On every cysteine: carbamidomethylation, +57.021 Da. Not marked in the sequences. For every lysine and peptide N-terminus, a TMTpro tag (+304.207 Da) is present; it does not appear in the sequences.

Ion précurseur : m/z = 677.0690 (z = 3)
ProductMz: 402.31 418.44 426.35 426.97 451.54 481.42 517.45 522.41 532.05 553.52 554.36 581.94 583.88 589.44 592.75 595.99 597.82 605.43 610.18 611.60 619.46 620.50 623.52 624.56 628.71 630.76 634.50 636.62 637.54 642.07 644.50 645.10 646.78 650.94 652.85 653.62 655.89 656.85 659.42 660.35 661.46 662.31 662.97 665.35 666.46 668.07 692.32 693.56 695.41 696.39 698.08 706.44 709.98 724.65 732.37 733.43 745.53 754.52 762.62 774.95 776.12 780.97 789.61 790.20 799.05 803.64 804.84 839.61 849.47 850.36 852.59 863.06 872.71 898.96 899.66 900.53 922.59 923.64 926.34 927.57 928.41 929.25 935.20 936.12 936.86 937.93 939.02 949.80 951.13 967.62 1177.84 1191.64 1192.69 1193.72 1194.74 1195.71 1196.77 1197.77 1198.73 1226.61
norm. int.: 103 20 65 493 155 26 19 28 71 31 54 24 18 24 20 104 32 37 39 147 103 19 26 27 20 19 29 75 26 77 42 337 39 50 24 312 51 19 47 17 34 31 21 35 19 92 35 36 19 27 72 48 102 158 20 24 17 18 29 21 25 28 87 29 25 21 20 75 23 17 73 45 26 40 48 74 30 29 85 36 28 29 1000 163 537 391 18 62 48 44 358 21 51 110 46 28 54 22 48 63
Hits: {"KDPLQDICK": "confident, 99%"}
Share of listed intensity explained: 26%; Bonds covered: 7 of 8; Taxon: Mus musculus; Neutral mass: 2028.185 Da; Residues whose order the peaks leave open: K1-D2
Identified fragments: 426.97 b(2)++, 1177.84 y(7)+, 653.62 b(6)++, 724.65 y(3)+, 451.54 y(1)+, 611.60 y(2)+, 595.99 b(5)++, 709.98 b(7)++, 839.61 y(4)+, 949.80 b(3)+, 967.62 y(5)+

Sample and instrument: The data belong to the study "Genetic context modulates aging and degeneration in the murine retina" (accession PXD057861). The sample originates from Mus musculus. Sample conditions: material: retina; mixed conditions: nine mouse strains at 4, 12 and 18 months, both sexes, plus pooled carrier channel. Digestion was done with trypsin. The measurements used Orbitrap Eclipse as the mass spectrometer and CID for fragmentation. Fragment tolerance: 0.5 m/z.